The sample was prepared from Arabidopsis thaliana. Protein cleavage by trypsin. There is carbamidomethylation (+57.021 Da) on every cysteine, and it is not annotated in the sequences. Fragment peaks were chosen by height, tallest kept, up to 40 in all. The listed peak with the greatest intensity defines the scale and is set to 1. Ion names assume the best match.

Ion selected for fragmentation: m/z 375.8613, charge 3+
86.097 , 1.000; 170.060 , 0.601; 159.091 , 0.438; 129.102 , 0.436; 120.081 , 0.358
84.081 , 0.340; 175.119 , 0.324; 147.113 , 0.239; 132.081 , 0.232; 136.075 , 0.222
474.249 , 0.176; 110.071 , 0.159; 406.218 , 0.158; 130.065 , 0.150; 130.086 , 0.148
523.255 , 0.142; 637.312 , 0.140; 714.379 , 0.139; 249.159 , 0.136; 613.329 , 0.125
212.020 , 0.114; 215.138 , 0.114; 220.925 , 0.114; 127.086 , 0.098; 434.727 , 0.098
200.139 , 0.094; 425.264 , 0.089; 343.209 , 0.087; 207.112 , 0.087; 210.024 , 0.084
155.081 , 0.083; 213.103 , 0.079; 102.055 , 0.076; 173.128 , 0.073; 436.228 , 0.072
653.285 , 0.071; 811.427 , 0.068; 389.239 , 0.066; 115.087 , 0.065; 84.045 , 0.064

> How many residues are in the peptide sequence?
It has 10 residues.

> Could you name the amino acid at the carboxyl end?
Lysine [K].

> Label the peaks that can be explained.
147.113 = y1 +K, 389.239 = y3 +LE, 613.329 = y5 +SH, 714.379 = y6 +T, 811.427 = y7 +P, 406.218 = y7^2, 434.727 = y8^2 +G, 129.102 = y1-H2O, 130.086 = y1-NH3, 84.045 = E-H2O immonium, 84.081 = K-NH3 immonium, 86.097 = L/I immonium, 102.055 = E immonium, 110.071 = H immonium, 159.091 = W immonium

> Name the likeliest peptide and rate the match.
- WAGPTSHLEK (prob. 0.99)

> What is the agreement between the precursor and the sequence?
By calculation the m/z is 375.8611, which means an error of +0.5 ppm.